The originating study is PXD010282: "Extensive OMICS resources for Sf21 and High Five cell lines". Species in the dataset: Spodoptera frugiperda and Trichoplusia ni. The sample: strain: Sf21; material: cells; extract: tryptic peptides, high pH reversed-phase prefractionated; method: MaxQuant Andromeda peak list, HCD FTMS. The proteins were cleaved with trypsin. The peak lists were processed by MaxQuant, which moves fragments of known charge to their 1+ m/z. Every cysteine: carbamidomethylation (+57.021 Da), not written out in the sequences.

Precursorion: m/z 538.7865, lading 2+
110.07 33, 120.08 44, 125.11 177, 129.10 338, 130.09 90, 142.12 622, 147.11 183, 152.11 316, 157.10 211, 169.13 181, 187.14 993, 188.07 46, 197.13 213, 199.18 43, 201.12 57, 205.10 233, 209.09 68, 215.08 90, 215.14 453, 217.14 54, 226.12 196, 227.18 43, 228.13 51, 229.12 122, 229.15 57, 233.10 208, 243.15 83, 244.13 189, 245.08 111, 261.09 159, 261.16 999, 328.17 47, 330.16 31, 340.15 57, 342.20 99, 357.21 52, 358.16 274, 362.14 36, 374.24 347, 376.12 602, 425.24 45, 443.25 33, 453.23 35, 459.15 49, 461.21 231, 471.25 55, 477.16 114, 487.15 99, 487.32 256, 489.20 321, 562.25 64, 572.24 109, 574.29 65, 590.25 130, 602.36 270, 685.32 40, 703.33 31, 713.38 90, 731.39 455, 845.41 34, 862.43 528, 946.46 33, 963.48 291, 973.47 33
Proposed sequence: LTMEDLINK 0.99
Monoisotopic mass: 1075.5583 Da
Precursor mass error: +0.1 ppm
Matched intensity: 77%
Backbone bonds with an ion: 8 of 8
Observed mass: 1075.558 Da
Residues whose order the peaks leave open: none
Matched peaks:
y1-H2O: 129.10
y1-NH3: 130.09
y1: 147.11
a2: 187.14
b2-H2O: 197.13
int(LI-CO): 199.18
int(DL-CO): 201.12
int(TM-CO): 205.10
int(TM-H2O): 215.08
b2: 215.14
int(LI): 227.18
int(IN): 228.13
int(DL): 229.12
int(TM): 233.10
y2-H2O: 243.15
y2-NH3: 244.13
int(ED): 245.08
int(ME): 261.09
y2: 261.16
b3-H2O: 328.17
int(EDL-H2O): 340.15
int(DLI): 342.20
y3-NH3: 357.21
int(EDL): 358.16
int(TME): 362.14
y3: 374.24
int(MED): 376.12
int(EDLI): 471.25
int(TMED): 477.16
y4: 487.32
int(MEDL): 489.20
a5: 562.25
b5-H2O: 572.24
b5: 590.25
y5: 602.36
b6-H2O: 685.32
b6: 703.33
y6-H2O: 713.38
y6: 731.39
y7-NH3: 845.41
y7: 862.43
y8-NH3: 946.46
y8: 963.48